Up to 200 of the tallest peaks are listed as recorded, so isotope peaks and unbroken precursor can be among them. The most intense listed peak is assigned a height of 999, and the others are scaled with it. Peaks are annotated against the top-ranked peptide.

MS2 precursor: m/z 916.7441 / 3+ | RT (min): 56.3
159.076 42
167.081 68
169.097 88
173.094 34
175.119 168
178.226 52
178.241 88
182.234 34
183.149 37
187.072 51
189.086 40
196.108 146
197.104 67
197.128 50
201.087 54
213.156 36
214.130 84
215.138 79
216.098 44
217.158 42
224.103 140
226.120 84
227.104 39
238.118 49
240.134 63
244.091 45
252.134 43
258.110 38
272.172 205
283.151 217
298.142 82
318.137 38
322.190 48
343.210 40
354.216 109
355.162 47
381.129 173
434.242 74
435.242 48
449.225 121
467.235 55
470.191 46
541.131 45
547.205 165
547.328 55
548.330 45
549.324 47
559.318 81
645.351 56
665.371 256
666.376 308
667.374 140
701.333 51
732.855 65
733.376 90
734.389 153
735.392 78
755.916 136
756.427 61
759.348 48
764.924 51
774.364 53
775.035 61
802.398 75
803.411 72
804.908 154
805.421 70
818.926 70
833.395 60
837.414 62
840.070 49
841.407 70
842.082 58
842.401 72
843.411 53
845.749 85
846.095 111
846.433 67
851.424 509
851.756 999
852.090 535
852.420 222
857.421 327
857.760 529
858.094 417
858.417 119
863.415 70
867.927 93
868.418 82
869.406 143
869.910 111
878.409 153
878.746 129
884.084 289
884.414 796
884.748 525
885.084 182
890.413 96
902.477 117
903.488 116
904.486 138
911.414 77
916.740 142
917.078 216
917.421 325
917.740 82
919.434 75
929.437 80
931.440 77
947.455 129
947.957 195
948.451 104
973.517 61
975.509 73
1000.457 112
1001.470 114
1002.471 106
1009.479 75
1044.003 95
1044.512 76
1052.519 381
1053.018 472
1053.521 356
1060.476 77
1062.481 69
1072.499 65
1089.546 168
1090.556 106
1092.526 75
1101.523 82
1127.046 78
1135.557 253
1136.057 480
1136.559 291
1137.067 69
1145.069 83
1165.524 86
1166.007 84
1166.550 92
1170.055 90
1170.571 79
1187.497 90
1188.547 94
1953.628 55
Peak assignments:
175.12  y(1)
559.32  y(5)
802.40  y(8)
931.44  y(9)
1060.48  y(10)
732.86  y(13)²⁺
869.41  y(16)²⁺
947.46  y(18)²⁺
1052.52  y(20)²⁺
214.13  b(2)
381.13  b(3)
354.22  y(3)-NH3
1044.00  y(20)-NH3²⁺
1135.56  y(22)-H3PO4²⁺
197.10  b(2)-NH3
283.15  b(3)-H3PO4
547.21  b(5)-H3PO4
884.08  parent-H3PO4³⁺
916.74  parent³⁺
244.09  internal-EGG
869.91  y(16)²⁺ isotope
884.41  parent-H3PO4³⁺ isotope
884.75  parent-H3PO4³⁺ 2nd isotope
885.08  parent-H3PO4³⁺ 3rd isotope
917.08  parent³⁺ isotope
917.42  parent³⁺ 2nd isotope
947.96  y(18)²⁺ isotope
948.45  y(18)²⁺ 2nd isotope
1044.51  y(20)-NH3²⁺ isotope
1053.02  y(20)²⁺ isotope
1053.52  y(20)²⁺ 2nd isotope
1136.06  y(22)-H3PO4²⁺ isotope
1136.56  y(22)-H3PO4²⁺ 2nd isotope
1137.07  y(22)-H3PO4²⁺ 3rd isotope
Candidate peptides:
- GRS[Phospho]PS[Phospho]PLGVGSETFREEGGESTPVR 90%
Mods: phosphorylation on S3 and phosphorylation on S5
Molecular formula: C108H176N34O46P2
Matched intensity: 37%
From protein: Microtubule cross-linking factor 1 (Mtcl1, Q3UHU5)
Protein positions: 1797-1821
Stretches of unproven order: G1-R2, P4-S5, P6-L7, G8-V9, G10-E12, T13-R15, G18-E20, S21-V24

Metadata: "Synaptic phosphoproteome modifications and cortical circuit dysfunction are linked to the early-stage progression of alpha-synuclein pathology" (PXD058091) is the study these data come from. Source organism: Mus musculus. Conditions of this sample: strain: C57; material: sensorimotor cortex homogenate; treatment: monomeric alpha-synuclein (control); time: 3 months post-injection; extract: phosphopeptide enrichment (PolyMAC). Peptides were generated by digestion with trypsin. Acquisition: HCD on Orbitrap Fusion Lumos.